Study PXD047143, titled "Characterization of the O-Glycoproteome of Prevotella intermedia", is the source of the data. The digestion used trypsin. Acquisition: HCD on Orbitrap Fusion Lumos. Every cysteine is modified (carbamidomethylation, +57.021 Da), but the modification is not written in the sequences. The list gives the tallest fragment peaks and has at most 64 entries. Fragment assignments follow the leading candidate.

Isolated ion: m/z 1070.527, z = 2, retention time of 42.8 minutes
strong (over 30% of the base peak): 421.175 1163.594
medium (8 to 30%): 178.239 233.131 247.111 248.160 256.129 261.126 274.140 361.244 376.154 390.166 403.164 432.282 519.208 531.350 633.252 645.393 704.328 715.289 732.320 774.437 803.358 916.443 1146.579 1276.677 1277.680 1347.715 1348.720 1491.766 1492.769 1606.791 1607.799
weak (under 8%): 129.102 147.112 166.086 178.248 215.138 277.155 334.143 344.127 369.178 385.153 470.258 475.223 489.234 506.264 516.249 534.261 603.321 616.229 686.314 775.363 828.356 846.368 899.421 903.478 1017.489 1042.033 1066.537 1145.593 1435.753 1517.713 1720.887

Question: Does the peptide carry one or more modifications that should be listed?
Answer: Yes. Modification(s): oxidation on M4.

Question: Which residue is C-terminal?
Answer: Residue: lysine (K).

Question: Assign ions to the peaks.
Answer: 129.102 -> y1-H2O; 147.112 -> y1; 215.138 -> LT internal; 233.131 -> M[Oxidation]I-CO internal; 247.111 -> VM[Oxidation] internal; 248.160 -> y2; 256.129 -> b3-H2O; 261.126 -> M[Oxidation]I internal; 274.140 -> b3; 334.143 -> SVM[Oxidation] internal; 361.244 -> y3; 376.154 -> M[Oxidation]ID internal; 390.166 -> PYE internal; 403.164 -> b4-H2O; 421.175 -> b4; 432.282 -> y4; 470.258 -> b5-CH4SO; 475.223 -> VM[Oxidation]ID internal; 506.264 -> a5; 516.249 -> b5-H2O; 519.208 -> PYEE internal; 531.350 -> y5; 534.261 -> b5; 633.252 -> PYEEN internal; 645.393 -> y6; 732.320 -> PYEENV internal; 774.437 -> y7; 846.368 -> b9-H2O; 903.478 -> y8; 1066.537 -> y9; 1145.593 -> y10-H2O; 1163.594 -> y10; 1276.677 -> y11; 1277.680 -> y11 13C; 1347.715 -> y12; 1348.720 -> y12 13C; 1491.766 -> y14; 1492.769 -> y14 13C; 1606.791 -> y15; 1607.799 -> y15 13C

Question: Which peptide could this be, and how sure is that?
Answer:
#1 SSVM[Oxidation]IDGSALPYEENVALTK, firm